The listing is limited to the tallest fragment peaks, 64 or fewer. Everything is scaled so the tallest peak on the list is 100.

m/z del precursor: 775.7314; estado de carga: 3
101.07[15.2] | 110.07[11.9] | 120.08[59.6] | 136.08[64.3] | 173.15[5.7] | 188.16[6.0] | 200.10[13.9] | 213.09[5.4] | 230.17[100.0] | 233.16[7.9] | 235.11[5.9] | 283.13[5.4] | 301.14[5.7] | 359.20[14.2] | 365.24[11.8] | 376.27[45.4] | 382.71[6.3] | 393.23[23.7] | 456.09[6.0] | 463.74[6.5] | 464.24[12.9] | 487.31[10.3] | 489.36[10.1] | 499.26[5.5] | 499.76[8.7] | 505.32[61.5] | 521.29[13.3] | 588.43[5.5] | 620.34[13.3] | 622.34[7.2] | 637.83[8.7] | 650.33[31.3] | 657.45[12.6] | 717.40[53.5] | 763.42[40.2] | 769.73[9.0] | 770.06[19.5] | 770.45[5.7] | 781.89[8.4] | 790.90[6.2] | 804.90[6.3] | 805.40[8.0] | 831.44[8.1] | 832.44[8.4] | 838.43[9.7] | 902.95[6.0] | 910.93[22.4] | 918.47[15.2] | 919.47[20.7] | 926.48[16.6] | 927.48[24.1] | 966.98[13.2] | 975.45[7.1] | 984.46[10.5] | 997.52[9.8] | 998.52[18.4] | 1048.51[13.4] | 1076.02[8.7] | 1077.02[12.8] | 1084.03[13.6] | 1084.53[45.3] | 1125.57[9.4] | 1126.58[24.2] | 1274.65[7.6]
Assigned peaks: none made
Interpretation: unidentified

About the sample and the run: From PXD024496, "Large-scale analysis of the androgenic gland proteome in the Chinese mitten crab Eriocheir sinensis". The sample was sourced from Eriocheir sinensis. Proteome profiling of the androgenic gland of the Chinese mitten crab, part of a genome project that combined multiple omics to study sexual development. Androgenic gland samples from three crabs were analysed with no experimental groups. Recorded for this sample: material: androgenic gland. Protein cleavage by trypsin. MS/MS on Q Exactive HF, fragmentation by HCD.